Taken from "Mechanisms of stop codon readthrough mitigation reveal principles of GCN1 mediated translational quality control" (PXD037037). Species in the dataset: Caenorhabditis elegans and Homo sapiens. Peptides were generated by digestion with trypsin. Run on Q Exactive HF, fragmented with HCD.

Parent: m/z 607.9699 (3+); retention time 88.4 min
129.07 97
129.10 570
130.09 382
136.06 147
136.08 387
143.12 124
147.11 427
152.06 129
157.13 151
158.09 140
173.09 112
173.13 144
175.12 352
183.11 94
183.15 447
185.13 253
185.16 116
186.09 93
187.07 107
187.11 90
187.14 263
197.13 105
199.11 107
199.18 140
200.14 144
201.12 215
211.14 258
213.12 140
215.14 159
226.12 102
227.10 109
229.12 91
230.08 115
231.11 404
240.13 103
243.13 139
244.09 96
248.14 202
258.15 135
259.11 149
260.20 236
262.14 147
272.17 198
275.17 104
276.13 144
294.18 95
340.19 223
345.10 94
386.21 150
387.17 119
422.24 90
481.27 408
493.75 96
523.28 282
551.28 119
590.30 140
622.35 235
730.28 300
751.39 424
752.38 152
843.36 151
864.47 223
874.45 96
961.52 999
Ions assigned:
158.09  y1-NH3
175.12  y1
248.14  a2
259.11  b2-NH3
262.14  y4^2+
272.17  y2
276.13  b2
340.19  int(PIE)
345.10  int(DDN)
386.21  y3
387.17  b3-NH3
481.27  y8^2+
523.28  y4
622.35  y5
730.28  b6-H2O
751.39  y6
843.36  b7-H2O
864.47  y7
961.52  y8
Putative IDs:
1. QFQDDNIPIEVHNPR (secure)
Formula: C79H120N24O26; Organism: Caenorhabditis elegans; Stretches of unproven order: Q1-F2, Q3-I7